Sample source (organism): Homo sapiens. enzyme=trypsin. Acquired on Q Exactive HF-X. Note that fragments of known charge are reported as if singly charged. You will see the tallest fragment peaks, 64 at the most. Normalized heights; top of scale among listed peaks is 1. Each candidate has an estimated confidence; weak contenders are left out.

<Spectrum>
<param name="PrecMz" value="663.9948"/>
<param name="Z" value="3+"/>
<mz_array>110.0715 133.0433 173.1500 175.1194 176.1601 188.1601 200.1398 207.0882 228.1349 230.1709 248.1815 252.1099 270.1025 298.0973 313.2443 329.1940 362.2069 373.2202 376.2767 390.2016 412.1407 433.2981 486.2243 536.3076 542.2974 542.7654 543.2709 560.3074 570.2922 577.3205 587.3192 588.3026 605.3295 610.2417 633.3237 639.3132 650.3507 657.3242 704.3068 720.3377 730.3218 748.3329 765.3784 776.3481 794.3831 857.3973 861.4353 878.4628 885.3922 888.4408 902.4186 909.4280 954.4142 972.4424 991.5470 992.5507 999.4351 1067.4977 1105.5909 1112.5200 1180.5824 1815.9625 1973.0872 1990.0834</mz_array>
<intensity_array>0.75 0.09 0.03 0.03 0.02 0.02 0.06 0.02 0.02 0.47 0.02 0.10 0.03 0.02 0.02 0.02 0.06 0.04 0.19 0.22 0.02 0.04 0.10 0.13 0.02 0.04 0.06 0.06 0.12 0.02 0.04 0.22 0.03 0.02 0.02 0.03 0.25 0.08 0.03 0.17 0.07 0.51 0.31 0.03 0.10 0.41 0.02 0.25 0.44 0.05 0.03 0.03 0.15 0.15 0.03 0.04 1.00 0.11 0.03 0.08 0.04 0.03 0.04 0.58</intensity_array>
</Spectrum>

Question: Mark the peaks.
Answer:
* 110.07 = imm(H)
* 133.04 = imm(C(cam))
* 200.14 = NI-CO internal
* 228.13 = NI internal
* 230.17 = cleaved tag
* 252.11 = HN internal
* 270.10 = C[Carbamidomethyl]H-CO internal
* 298.10 = C[Carbamidomethyl]H internal
* 362.21 = a1
* 376.28 = y1
* 390.20 = b1
* 412.14 = C[Carbamidomethyl]HN internal
* 536.31 = y2
* 560.31 = a3
* 570.29 = b3-H2O
* 588.30 = b3
* 610.24 = PTC[Carbamidomethyl]HN internal
* 633.32 = y3-NH3
* 650.35 = y3
* 720.34 = a4
* 730.32 = b4-H2O
* 748.33 = b4
* 765.38 = y4
* 857.40 = a5
* 861.44 = y5-NH3
* 878.46 = y5
* 885.39 = b5
* 991.55 = y6
* 999.44 = b6
* 1105.59 = y7
* 1112.52 = b7

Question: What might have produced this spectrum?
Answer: [TMT6plex]-C[Carbamidomethyl]PTC[Carbamidomethyl]HNIIDNC[Carbamidomethyl]K[TMT6plex]
Assignment confidence: very strong
Lower-ranked matches: none

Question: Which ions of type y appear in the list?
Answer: y1, y2, y3, y4, y5, y6 and y7.

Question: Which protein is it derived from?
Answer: Cytosolic 5'-nucleotidase 3A (NT5C3A, Q9H0P0), residues 103 to 114.

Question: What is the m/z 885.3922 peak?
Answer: m/z: 885.3922 | Ion: b5 | Description: the first 5 residues (CPTCH), charge 1+

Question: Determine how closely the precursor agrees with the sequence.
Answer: theoretical_mz=663.9951; error=-0.5 ppm.